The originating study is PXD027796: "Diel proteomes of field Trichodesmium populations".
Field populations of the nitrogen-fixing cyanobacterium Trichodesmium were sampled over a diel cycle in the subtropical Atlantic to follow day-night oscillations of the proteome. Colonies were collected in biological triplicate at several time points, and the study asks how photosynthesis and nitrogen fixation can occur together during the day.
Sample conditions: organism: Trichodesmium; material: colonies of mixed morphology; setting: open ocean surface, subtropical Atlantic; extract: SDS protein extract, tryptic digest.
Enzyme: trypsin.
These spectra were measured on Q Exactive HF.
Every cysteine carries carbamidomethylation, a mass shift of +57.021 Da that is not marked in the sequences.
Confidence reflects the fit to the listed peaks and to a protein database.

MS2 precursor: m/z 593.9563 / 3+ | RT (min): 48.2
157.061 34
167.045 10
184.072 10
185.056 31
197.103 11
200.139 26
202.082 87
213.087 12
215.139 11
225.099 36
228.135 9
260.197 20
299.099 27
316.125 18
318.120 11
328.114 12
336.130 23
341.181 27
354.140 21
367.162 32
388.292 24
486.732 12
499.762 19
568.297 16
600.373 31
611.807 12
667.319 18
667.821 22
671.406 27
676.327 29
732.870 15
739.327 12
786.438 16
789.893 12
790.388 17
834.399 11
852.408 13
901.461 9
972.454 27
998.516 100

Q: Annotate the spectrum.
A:
mz,ion
184.072,b2-H2O
185.056,b2-NH3
197.103,int SH-CO
200.139,int NI-CO
202.082,b2
213.087,int PD
225.099,int SH
228.135,int NI
260.197,y2
299.099,b3-NH3
316.125,b3
328.114,int PDD
336.130,int ESH-H2O
341.181,int PDK
354.140,int ESH
388.292,y3
499.762,y9(2+)
568.297,y10(2+)
600.373,y5
611.807,y11(2+)
667.319,y12-H2O(2+)
667.821,y12-NH3(2+)
671.406,y6
676.327,y12(2+)
732.870,y13(2+)
786.438,y7
789.893,y14(2+)
790.388,y14(2+) isotope
901.461,y8
998.516,y9

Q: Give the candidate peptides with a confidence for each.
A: SNNIESHPDDAPDKLK
Conf.: firm